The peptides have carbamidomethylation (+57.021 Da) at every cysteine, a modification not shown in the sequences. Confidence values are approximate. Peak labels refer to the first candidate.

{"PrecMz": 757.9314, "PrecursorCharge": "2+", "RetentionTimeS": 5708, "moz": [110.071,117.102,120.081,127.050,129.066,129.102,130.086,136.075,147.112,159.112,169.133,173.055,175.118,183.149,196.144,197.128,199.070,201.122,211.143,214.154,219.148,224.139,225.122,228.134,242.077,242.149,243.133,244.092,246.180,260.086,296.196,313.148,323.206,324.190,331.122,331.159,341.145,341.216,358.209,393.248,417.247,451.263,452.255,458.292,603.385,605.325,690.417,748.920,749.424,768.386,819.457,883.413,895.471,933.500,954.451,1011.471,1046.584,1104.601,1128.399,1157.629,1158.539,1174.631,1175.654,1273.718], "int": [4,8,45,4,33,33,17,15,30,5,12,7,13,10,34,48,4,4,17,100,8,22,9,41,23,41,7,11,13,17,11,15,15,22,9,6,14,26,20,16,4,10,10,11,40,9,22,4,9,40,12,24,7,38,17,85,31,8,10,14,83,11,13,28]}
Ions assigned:
F immonium: 120.081
y1-H2O: 129.102
y1-NH3: 130.086
y1: 147.112
internal PL-CO: 183.149
internal PL: 211.143
a2: 214.154
b2-H2O: 224.139
b2-NH3: 225.122
internal VQ: 228.134
b2: 242.149
internal NE: 244.092
y2: 246.180
b3-H2O: 323.206
b3-NH3: 324.190
internal NES: 331.122
b3: 341.216
internal PLF: 358.209
y3: 393.248
b4-H2O: 451.263
y5: 603.385
y6: 690.417
parent-H2O^2: 748.920
y7: 819.457
y8: 933.500
y9: 1046.584
b10-H2O: 1104.601
y11: 1273.718
Rank 1: QIVQINESPLFVK
Posterior probability: 99%
Not ruled out: none
PTMs: none
Formula: C70H115N17O20
Calculated mass: 1513.8504 Da
Precursor mass error: -1.4 ppm
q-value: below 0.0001
Protein: COP9 signalosome complex subunit 6 (MEDL_37643, A0A8S3T1L2)
Protein positions: 129-141
Measured neutral mass: 1513.848 Da
Order not shown by the fragments: Q1-I2, P9-L10
Probable co-eluting peptide: GDSVFGADYSTLER, 2+, precursor 758.85. Ions: b2 173.055, y1 175.118, b3 260.086, y3 417.247, y5 605.325, y6 768.386, y7 883.413, y8 954.451, y9 1011.471, y10 1158.539

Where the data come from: The biological source of the sample is Mytilus edulis. Recorded for this sample: material: digestive gland mitochondria; extract: phosphoprotein enrichment; treatment: normoxic control. The digest was prepared with trypsin. The spectra were recorded on Q Exactive.